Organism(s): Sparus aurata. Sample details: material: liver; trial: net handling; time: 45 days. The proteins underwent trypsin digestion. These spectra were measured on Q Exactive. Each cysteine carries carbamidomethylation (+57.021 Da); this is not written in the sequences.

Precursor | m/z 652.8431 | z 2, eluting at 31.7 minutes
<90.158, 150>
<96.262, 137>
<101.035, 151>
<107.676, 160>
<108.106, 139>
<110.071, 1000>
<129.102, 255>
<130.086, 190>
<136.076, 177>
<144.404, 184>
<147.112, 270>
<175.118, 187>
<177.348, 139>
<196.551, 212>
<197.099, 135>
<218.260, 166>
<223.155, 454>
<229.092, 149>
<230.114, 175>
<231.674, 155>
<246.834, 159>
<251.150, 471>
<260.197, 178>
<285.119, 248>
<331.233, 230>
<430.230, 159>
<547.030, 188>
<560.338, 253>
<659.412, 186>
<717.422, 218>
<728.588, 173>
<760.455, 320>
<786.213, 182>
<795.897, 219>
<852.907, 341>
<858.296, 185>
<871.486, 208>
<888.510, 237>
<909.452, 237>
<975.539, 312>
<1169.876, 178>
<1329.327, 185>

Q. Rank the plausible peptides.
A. GGNTSQTVTQALK
Reliability: near certain
Next best: none close

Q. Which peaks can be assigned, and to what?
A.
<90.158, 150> ?
<96.262, 137> ?
<101.035, 151> ?
<107.676, 160> ?
<108.106, 139> ?
<110.071, 1000> ?
<129.102, 255> y1-H2O+
<130.086, 190> y1-NH3+
<136.076, 177> ?
<144.404, 184> ?
<147.112, 270> y1+
<175.118, 187> ?
<177.348, 139> ?
<196.551, 212> ?
<197.099, 135> ?
<218.260, 166> ?
<223.155, 454> ?
<229.092, 149> b3+
<230.114, 175> ?
<231.674, 155> ?
<246.834, 159> ?
<251.150, 471> ?
<260.197, 178> y2+
<285.119, 248> ?
<331.233, 230> y3+
<430.230, 159> QTVT internal
<547.030, 188> ?
<560.338, 253> y5+
<659.412, 186> y6+
<717.422, 218> ?
<728.588, 173> ?
<760.455, 320> y7+
<786.213, 182> ?
<795.897, 219> ?
<852.907, 341> ?
<858.296, 185> ?
<871.486, 208> y8-NH3+
<888.510, 237> y8+
<909.452, 237> ?
<975.539, 312> y9+
<1169.876, 178> ?
<1329.327, 185> ?